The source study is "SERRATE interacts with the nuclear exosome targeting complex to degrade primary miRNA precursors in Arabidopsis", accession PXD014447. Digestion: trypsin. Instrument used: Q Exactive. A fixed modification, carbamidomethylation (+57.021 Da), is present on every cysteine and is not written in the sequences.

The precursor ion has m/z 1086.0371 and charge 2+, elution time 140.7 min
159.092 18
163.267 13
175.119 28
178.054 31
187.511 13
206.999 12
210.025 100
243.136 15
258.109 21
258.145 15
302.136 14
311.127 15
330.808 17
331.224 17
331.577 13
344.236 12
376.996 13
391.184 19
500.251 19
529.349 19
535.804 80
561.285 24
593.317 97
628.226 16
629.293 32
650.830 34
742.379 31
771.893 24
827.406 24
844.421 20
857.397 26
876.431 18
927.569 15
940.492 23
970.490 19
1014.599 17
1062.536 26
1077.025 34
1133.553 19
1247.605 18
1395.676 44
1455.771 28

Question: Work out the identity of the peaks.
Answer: 593.32 (y10(2+)), 535.80 (y9(2+)), 1077.03 (precursor-H2O(2+)), 650.83 (y11(2+)), 629.29 (b5), 742.38 (b6), 175.12 (y1), 827.41 (y7-NH3), 771.89 (y13(2+)), 940.49 (y8-NH3), 258.11 (internal-QE), 500.25 (b4), 331.22 (y2), 243.14 (internal-EL)

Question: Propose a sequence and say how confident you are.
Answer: (pyro)-QFIQELEDDILPSEAERR, firm

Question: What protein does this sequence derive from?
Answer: Serrate RNA effector molecule (SE, Q9ZVD0), residues 200 to 217 (not unique: other genes encoding it, 1).

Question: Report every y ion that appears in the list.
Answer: y1, y2, y9, y10, y11 and y13.

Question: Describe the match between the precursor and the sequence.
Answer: The deviation from the calculated m/z of 1086.0344 is +2.5 ppm.